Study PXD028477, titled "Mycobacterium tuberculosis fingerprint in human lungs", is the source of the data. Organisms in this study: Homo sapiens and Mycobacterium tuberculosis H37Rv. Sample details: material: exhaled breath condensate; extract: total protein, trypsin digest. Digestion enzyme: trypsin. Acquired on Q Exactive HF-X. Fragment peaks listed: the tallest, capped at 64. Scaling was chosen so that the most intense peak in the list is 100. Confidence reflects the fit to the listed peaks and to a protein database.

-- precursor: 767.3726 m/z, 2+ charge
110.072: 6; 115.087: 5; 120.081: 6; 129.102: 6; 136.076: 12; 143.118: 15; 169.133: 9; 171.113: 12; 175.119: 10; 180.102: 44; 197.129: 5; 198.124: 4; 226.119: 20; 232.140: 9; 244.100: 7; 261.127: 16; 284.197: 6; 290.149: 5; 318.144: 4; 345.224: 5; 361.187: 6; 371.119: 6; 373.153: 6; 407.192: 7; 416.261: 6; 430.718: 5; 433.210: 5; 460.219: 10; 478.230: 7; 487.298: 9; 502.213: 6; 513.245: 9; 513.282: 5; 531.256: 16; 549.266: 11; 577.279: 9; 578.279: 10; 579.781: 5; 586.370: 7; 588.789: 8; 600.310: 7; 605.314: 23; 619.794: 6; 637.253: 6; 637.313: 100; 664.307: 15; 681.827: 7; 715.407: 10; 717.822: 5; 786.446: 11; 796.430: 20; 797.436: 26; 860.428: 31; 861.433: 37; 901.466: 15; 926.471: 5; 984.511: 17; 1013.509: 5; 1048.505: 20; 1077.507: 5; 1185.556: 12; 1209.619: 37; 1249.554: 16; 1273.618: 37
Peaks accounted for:
175.12 y1+ +R
232.14 y2+ +G
345.22 y3+ +L
416.26 y4+ +A
487.30 y5+ +A
586.37 y6+ +V
715.41 y7+ +E
786.45 y8+ +A
901.47 y9+ +D
1048.51 y10+ +M[+15.9949]
588.79 y11++ +Q
1273.62 y12+ +P
637.31 y12++
261.13 b2+ +LM[+15.9949]
984.51 y10-CH4SO+
579.78 y11-H2O++
1209.62 y12-CH4SO+
605.31 y12-CH4SO++
197.13 b2-CH4SO+
373.15 internal M[+15.9949]PQ
Peptide candidates:
  LM[+15.9949]PQM[+15.9949]DAEVAALGR | 99%
Modifications: oxidation on M2 and oxidation on M5
Chemical formula: C63H108N18O22S2
Monoisotopic mass: 1532.7327 Da
Precursor error: -1.3 ppm
Matched intensity: 43%
Bond coverage: 12 of 13
Species: Mycobacterium tuberculosis
Residues the ladder does not order: L1-M2